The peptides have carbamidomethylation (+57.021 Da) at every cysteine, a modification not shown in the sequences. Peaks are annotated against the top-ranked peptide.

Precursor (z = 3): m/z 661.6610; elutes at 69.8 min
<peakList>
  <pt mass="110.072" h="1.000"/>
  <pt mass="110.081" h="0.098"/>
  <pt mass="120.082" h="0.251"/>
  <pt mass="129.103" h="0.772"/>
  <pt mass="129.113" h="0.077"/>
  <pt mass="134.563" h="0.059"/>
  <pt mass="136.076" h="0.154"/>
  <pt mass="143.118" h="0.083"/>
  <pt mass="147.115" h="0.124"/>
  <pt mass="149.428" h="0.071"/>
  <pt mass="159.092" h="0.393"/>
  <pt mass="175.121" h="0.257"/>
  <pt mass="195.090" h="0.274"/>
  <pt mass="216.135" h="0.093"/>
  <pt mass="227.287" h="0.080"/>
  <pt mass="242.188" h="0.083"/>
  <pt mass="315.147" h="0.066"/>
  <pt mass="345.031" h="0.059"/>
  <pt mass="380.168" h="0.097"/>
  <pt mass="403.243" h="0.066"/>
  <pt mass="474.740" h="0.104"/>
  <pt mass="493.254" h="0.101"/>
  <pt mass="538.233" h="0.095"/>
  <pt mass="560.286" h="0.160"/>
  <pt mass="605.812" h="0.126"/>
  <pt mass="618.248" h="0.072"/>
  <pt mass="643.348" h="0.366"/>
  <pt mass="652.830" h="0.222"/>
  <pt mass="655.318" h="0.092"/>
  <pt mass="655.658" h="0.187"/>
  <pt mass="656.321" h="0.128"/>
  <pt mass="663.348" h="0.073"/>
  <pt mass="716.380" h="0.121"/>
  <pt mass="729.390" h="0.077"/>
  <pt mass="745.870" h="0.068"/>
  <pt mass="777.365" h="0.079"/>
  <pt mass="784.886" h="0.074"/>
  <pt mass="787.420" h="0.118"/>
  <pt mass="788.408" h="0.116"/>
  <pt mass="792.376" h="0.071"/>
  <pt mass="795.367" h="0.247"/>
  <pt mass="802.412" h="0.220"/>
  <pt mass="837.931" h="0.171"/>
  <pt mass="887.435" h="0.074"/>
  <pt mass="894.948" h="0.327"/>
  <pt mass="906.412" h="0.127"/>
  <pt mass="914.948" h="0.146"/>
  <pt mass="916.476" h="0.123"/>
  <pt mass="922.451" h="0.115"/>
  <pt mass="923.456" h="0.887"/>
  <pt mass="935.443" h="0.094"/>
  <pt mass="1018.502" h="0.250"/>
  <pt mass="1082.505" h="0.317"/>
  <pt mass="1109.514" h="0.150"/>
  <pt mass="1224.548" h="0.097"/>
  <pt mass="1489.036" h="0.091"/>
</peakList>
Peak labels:
110.072 → immonium H
129.113 → immonium R
159.092 → immonium W
175.121 → y1
195.090 → b2
380.168 → b4
474.740 → y7^2
493.254 → b5
652.830 → y10^2
655.658 → parent-H2O^3
745.870 → y11^2
792.376 → y6
802.412 → y12^2
837.931 → y13^2
894.948 → y14^2
914.948 → y15-NH3^2
923.456 → y15^2
Likeliest peptide: HGNALWLNERECSIQR - 99%
Mods: only the fixed ones | Elemental formula: C83H131N29O26S | Calculated mass: 1981.9541 Da | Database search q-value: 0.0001 | Protein: Propionyl-CoA carboxylase alpha chain, mitochondrial (PCCA, P05165) | Taxon: Homo sapiens | Neutral mass: 1981.961 Da

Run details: Sample source (organism): Homo sapiens. Conditions of this sample: material: RNA pull-down eluate; treatment: bait: biotinylated sense HILPS RNA. Proteins were digested with trypsin. MS2 spectra: HCD, acquired on Q Exactive.